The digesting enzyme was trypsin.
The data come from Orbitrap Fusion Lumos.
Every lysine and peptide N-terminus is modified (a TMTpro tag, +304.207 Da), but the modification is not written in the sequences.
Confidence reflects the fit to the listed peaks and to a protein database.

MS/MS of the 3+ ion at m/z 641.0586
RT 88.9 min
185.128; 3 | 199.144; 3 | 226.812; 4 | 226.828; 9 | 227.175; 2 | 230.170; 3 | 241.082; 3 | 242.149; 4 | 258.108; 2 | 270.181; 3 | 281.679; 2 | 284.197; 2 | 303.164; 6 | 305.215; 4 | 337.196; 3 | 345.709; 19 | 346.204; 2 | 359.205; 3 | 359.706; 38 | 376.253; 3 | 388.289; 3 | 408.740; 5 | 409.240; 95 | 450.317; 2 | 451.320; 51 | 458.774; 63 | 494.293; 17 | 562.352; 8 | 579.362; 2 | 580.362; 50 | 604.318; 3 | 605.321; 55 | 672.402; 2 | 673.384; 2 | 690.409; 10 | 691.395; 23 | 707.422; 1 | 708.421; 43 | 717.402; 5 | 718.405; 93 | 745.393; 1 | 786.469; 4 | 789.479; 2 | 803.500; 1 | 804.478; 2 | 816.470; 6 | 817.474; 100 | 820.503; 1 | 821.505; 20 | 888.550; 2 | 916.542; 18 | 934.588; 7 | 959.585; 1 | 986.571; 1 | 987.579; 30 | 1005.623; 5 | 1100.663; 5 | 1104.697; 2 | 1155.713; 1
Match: ANDIVVALLQEK 99%
Modifications: only the fixed ones; Chemical formula: C74[13C]14H151N17[15N]4O25; Matched intensity: 67%; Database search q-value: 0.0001; Neutral mass: 1920.154 Da; Residues the ladder does not order: N2-D3
Identified fragments: y(1) +K = 451.320, y(2) +E = 580.362, y(3) +Q = 708.421, y(4) +L = 821.505, y(5) +L = 934.588, y(6) +A = 1005.623, y(7) +V = 1104.697, b(1) +A = 376.253, b(3) +ND = 605.321, b(4) +I = 718.405, b(5) +V = 817.474, b(6) +V = 916.542, b(7) +A = 987.579, b(8) +L = 1100.663, y(2)-H2O = 562.352, y(2)-H2O^2 = 281.679, y(3)-H2O = 690.409, y(3)-NH3 = 691.395, y(3)-H2O^2 = 345.709, y(3)-NH3^2 = 346.204, y(4)-H2O = 803.500, y(4)-NH3 = 804.478, a(5) = 789.479, a(6) = 888.550, a(7) = 959.585, internal AL = 185.128, internal VV = 199.144, internal LL = 227.175, internal LQ = 242.149, internal QE = 258.108, internal VVA = 270.181, internal VAL = 284.197, intact tag = 305.215